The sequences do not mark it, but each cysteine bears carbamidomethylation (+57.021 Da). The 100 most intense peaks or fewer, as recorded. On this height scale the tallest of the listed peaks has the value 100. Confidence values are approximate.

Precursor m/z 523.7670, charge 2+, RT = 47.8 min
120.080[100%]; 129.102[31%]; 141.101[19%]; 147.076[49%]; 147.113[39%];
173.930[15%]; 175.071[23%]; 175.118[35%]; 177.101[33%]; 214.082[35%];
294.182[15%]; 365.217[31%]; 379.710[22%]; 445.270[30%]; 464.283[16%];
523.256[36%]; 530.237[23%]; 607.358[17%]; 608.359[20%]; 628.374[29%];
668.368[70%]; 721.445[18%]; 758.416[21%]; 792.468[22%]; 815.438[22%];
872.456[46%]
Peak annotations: 120.080 Imm-F, 668.368 y6, 147.076 a2, 872.456 y8, 147.113 y1, 214.082 b3-H2O, 365.217 y3, 129.102 y1-H2O, 175.071 b2, 815.438 y7, 464.283 y4, 294.182 y2
Possible identities:
1) SSGFGFVAFK [firm]
Modified residues: none; Elemental formula: C51H71N11O13; Intensity explained: 58%; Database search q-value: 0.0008; Protein: RRM domain-containing protein (rbm-28, O62325); Position in protein: 461-470; Organism: Caenorhabditis elegans; Measured neutral mass: 1045.519 Da

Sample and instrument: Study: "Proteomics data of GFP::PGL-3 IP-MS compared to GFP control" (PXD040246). The material is from Caenorhabditis elegans. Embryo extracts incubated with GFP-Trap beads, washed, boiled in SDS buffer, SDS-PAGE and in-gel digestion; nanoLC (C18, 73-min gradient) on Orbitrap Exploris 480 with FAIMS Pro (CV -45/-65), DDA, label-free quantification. Recorded for this sample: material: embryos; treatment: heat stress (26 °C); extract: GFP-Trap immunoprecipitation. enzyme=trypsin. The instrument was Orbitrap Exploris 480, and the fragmentation method was HCD.